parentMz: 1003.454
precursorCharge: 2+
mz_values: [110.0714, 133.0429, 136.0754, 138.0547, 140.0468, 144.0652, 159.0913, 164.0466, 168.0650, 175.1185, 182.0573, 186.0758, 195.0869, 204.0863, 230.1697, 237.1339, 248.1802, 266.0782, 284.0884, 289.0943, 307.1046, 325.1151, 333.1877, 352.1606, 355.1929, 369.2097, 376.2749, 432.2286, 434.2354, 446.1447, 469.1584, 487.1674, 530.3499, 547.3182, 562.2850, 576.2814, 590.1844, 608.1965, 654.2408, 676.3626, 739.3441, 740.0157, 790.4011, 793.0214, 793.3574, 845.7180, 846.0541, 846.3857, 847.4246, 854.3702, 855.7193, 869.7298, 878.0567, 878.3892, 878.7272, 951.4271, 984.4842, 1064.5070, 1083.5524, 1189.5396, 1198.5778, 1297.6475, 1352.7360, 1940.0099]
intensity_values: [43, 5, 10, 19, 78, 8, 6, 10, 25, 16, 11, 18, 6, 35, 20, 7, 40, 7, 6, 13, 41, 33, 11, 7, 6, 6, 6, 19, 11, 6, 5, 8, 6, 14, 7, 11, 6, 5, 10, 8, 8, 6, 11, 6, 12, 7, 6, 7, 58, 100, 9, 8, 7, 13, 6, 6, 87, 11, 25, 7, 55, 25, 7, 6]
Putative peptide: not identified
Neutral mass: 2004.893 Da

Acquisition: The origin of the sample is Nematostella vectensis. Experimental condition: material: decellularized mesoglea (extracellular matrix). Digestion enzyme: trypsin. Analysis was carried out on Q Exactive.